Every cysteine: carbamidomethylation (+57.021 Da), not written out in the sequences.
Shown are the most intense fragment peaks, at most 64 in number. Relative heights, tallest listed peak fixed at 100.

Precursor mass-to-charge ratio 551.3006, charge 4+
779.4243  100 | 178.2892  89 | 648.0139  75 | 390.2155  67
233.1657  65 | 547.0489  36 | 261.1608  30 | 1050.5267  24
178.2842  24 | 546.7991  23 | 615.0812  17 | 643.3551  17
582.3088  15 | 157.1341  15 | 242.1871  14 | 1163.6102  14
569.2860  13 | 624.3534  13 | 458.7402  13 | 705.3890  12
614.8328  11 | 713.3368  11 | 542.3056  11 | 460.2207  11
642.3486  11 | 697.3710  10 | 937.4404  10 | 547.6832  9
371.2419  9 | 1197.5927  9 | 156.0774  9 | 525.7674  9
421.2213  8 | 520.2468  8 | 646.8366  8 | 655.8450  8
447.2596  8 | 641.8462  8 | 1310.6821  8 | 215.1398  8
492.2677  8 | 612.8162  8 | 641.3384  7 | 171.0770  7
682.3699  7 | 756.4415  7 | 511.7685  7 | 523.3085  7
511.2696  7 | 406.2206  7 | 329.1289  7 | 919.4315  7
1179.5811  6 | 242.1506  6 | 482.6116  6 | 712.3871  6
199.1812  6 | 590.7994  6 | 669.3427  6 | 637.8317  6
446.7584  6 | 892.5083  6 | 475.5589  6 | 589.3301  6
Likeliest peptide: LFSTGNHPIETLLPLYHLH (firm)
Molecular formula: C104H156N26O27
Monoisotopic mass: 2201.1633 Da
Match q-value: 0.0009
Protein's organism: Escherichia coli
Precursor neutral mass: 2201.173 Da
Specificity: one end was not made by the enzyme
Peak identities: [(156.08, "y1"), (406.22, "y3"), (569.29, "y4"), (682.37, "y5"), (779.42, "y6"), (390.22, "y6++"), (892.51, "y7"), (446.76, "y7++"), (482.61, "y12+++"), (648.01, "y17+++"), (261.16, "b2"), (1197.59, "b11"), (1310.68, "b12"), (655.85, "b12++"), (712.39, "b13++"), (1179.58, "b11-H2O"), (646.84, "b12-H2O++"), (233.17, "a2"), (546.80, "parent-H2O++++"), (547.05, "parent-NH3++++"), (215.14, "internal TL"), (511.27, "internal PLYH"), (624.35, "internal PLYHL")]

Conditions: The sample under study is from Escherichia coli. Sample conditions: fraction: peptide SEC fraction 7. The protease here was trypsin. The instrument in this experiment was Orbitrap Fusion Lumos; ions were fragmented by HCD.